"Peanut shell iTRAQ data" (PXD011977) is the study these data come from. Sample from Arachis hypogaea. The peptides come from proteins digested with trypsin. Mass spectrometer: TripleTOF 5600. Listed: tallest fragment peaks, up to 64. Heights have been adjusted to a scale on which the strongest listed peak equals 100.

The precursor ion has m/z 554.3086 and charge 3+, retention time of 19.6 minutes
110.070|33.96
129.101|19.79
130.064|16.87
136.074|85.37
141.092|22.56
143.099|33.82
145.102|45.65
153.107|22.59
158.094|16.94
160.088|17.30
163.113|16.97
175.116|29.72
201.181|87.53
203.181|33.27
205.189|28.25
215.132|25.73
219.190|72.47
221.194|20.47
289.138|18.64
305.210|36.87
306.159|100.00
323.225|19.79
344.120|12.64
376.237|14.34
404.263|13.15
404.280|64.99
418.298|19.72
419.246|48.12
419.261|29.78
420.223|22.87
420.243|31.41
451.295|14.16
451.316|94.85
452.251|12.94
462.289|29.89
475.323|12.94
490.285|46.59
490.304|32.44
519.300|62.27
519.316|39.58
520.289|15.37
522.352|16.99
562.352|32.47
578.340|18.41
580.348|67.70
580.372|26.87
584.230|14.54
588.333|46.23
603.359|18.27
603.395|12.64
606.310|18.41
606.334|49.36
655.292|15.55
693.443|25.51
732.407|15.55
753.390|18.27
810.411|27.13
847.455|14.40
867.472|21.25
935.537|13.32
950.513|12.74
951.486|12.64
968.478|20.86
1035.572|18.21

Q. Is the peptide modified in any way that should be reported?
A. Yes, list an iTRAQ 8-plex tag on the N-terminus and an iTRAQ 8-plex tag on K10.

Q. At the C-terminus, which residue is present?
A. Lysine, written K.

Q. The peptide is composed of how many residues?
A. 10 residues long.

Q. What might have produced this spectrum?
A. (+304.21)-VDSFGGTLEK(+304.21) (almost certain, 99%)

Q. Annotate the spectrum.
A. 305.210 whole tag, 404.280 b1+, 451.316 y1+, 519.300 b2+, 562.352 y2-H2O+, 578.340 a3+, 580.372 y2+, 588.333 b3-H2O+, 606.334 b3+, 693.443 y3+, 753.390 b4+, 810.411 b5+, 867.472 b6+, 950.513 b7-H2O+, 968.478 b7+